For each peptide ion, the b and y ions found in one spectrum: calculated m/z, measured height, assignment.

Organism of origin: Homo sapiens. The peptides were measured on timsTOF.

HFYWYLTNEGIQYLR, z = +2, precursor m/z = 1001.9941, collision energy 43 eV
285.135 | 865 "b2"
448.198 | 546 "b3"
451.266 | 848 "y3"
579.325 | 705 "y4"
634.277 | 999 "b4"
749.430 | 453 "y6"
797.341 | 638 "b5"
878.473 | 453 "y7"
910.425 | 520 "b6"
992.516 | 369 "y8"
1093.564 | 789 "y9"
1206.648 | 470 "y10"
1369.711 | 311 "y11"
1424.663 | 369 "b11"
1555.790 | 789 "y12"

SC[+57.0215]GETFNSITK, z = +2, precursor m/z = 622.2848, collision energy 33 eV
248.070 | 514 "b2"
248.160 | 309 "y2"
305.091 | 254 "b3"
361.245 | 205 "y3"
434.134 | 367 "b4"
448.277 | 427 "y4"
535.182 | 139 "b5"
562.320 | 150 "y5"
709.388 | 358 "y6"
796.293 | 167 "b7"
810.436 | 656 "y7"
939.478 | 344 "y8"
996.500 | 999 "y9"

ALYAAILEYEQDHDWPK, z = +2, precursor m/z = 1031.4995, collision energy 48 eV
348.192 | 757 "b3"
419.229 | 928 "b4"
430.245 | 827 "y3"
490.266 | 999 "b5"
603.350 | 474 "b6"
797.358 | 797 "y6"
845.477 | 616 "b8"
1217.522 | 626 "y9"
1459.649 | 464 "y11"
1632.754 | 848 "b14"

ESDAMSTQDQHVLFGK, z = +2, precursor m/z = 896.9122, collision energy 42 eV
332.109 | 999 "b3"
351.203 | 733 "y3"
403.146 | 466 "b4"
464.287 | 666 "y4"
534.186 | 533 "b5"
563.355 | 666 "y5"
700.414 | 407 "y6"
722.266 | 651 "b7"
828.473 | 185 "y7"
965.352 | 355 "b9"
1172.606 | 370 "y10"
1259.638 | 311 "y11"
1329.538 | 540 "b12"
1390.678 | 229 "y12"
1442.622 | 377 "b13"

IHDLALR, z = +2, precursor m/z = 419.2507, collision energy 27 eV
251.150 | 106 "b2"
359.240 | 214 "y3"
366.177 | 154 "b3"
472.324 | 355 "y4"
479.261 | 86 "b4"
550.298 | 122 "b5"
587.351 | 999 "y5"
724.410 | 125 "y6"

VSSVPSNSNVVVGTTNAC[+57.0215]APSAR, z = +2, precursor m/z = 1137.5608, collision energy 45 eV
430.241 | 910 "y4"
470.261 | 999 "b5"
501.278 | 749 "y5"
671.336 | 820 "b7"
846.389 | 687 "y8"
971.479 | 490 "b10"
1048.484 | 856 "y10"
1105.505 | 482 "y11"
1169.616 | 428 "b12"
1204.574 | 428 "y12"
1303.642 | 312 "y13"

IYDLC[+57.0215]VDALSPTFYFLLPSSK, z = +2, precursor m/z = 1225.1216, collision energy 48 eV
418.230 | 999 "y4"
665.296 | 314 "b5"
764.365 | 814 "b6"
791.466 | 444 "y7"
879.392 | 749 "b7"
950.429 | 999 "b8"
954.529 | 453 "y8"
1063.513 | 833 "b9"
1150.545 | 287 "b10"
1386.730 | 444 "y12"
1499.814 | 462 "y13"

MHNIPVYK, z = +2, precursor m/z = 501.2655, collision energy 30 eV
269.107 | 782 "b2"
310.176 | 416 "y2"
383.150 | 999 "b3"
496.234 | 341 "b4"
506.297 | 887 "y4"
593.286 | 472 "b5"
619.381 | 571 "y5"
692.355 | 776 "b6"
733.424 | 670 "y6"
855.418 | 844 "b7"
870.483 | 230 "y7"

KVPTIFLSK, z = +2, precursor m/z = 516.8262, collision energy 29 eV
228.171 | 115 "b2"
234.145 | 111 "y2"
347.229 | 136 "y3"
494.297 | 198 "y4"
539.355 | 52 "b5"
607.381 | 190 "y5"
686.424 | 96 "b6"
708.429 | 88 "y6"
799.508 | 110 "b7"
805.482 | 999 "y7"
886.540 | 103 "b8"
904.550 | 58 "y8"

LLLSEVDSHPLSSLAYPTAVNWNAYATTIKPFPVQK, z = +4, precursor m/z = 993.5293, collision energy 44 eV
227.175 | 242 "b2"
275.171 | 230 "y2"
340.259 | 223 "b3"
427.292 | 252 "b4"
471.293 | 255 "y4"
529.324 | 430 "y9++"
546.290 | 410 "b10++"
556.334 | 168 "b5"
579.848 | 262 "y10++"
602.832 | 152 "b11++"
615.366 | 310 "y11++"
646.348 | 410 "b12++"
655.403 | 423 "b6"
689.864 | 708 "b13++"
696.898 | 410 "y12++"
715.414 | 110 "y6"
732.417 | 443 "y13++"
746.406 | 336 "b14++"
770.429 | 188 "b7"
781.925 | 314 "b15++"
789.438 | 149 "y14++"
843.509 | 220 "y7"
857.461 | 217 "b8"
863.457 | 262 "b16++"
882.478 | 165 "y15++"
911.983 | 459 "b17++"
939.499 | 181 "y16++"
956.593 | 110 "y8"
962.507 | 317 "b18++"
989.033 | 346 "y17++"
994.520 | 349 "b9"
1024.552 | 482 "y18++"
1047.560 | 262 "b20++"
1057.641 | 142 "y9"
1075.076 | 207 "y19++"
1091.573 | 175 "b10"
1123.602 | 999 "y20++"
1158.688 | 126 "y10"
1197.621 | 184 "b22++"
1205.134 | 530 "y21++"
1229.725 | 155 "y11"
1240.652 | 220 "y22++"
1291.689 | 365 "b12"
1340.710 | 152 "y24++"
1378.721 | 142 "b13"
1392.789 | 87 "y12"
1463.826 | 171 "y13"
1489.295 | 97 "y27++"
1491.805 | 133 "b14"
1562.842 | 152 "b15"

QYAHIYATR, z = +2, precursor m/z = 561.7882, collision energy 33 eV
292.129 | 502 "b2"
347.204 | 279 "y3"
363.166 | 426 "b3"
500.225 | 306 "b4"
510.267 | 377 "y4"
613.309 | 191 "b5"
623.351 | 628 "y5"
760.410 | 999 "y6"
831.447 | 595 "y7"
994.510 | 388 "y8"